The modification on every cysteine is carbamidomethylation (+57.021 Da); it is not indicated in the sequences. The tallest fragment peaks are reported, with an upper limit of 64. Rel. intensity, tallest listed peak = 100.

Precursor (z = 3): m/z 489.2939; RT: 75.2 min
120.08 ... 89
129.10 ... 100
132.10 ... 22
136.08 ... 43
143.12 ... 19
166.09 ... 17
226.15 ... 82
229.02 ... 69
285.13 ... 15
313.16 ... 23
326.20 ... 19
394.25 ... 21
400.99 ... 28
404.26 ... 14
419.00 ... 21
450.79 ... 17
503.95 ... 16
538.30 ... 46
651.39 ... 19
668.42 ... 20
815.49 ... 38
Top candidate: KRLAAQFIPKFF, 90%
Mods: none; Elemental formula: C73H112N18O14; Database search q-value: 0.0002; Source protein: Apoptosis inhibitor 5 (API5, Q9BZZ5); Precursor neutral mass: 1464.860 Da
What each peak is:
* 166.09 = y1
* 313.16 = y2
* 538.30 = y4
* 651.39 = y5
* 326.20 = y5^2
* 668.42 = b6
* 815.49 = b7
* 120.08 = imm F

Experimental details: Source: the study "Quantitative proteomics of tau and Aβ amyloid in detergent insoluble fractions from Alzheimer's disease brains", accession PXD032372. Material from Homo sapiens was analysed. Sample conditions: material: frontal cortex; clinical group: Alzheimer's disease. Proteins were digested with Lys-N. Acquisition: HCD on Orbitrap Eclipse.